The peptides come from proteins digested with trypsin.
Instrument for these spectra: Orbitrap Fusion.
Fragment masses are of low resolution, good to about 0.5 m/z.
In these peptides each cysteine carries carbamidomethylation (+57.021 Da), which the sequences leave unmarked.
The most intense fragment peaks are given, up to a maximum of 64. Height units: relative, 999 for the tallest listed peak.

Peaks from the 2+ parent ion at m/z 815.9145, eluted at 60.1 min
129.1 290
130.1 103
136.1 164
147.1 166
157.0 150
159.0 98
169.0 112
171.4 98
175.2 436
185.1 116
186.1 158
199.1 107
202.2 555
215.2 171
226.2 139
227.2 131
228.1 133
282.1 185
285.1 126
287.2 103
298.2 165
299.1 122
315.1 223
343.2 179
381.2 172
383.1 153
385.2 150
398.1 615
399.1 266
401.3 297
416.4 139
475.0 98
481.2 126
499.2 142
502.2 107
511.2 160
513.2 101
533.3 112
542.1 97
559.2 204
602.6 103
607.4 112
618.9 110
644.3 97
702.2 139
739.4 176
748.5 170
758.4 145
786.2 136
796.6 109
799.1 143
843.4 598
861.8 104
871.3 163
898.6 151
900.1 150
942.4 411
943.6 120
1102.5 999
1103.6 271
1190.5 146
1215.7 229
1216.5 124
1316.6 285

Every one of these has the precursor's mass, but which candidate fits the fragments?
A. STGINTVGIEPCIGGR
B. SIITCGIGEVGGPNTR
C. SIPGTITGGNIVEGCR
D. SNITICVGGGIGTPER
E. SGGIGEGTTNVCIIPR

Option D. The number of matched b and y ions is 2 for A, 2 for B, 4 for C, 13 for D and 6 for E.

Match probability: 99%
Ions assigned:
m/z 175.2: y1
m/z 185.1: b2-NH3
m/z 202.2: b2
m/z 287.2: a3 or y2-NH3
m/z 298.2: b3-NH3
m/z 315.1: b3
m/z 398.1: b4-H2O
m/z 401.3: y3
m/z 502.2: y4
m/z 511.2: b5-H2O
m/z 559.2: y5
m/z 843.4: y9
m/z 942.4: y10
m/z 943.6: y10 M+1
m/z 1102.5: y11
m/z 1103.6: y11 M+1
m/z 1215.7: y12
m/z 1216.5: y12 M+1
m/z 1316.6: y13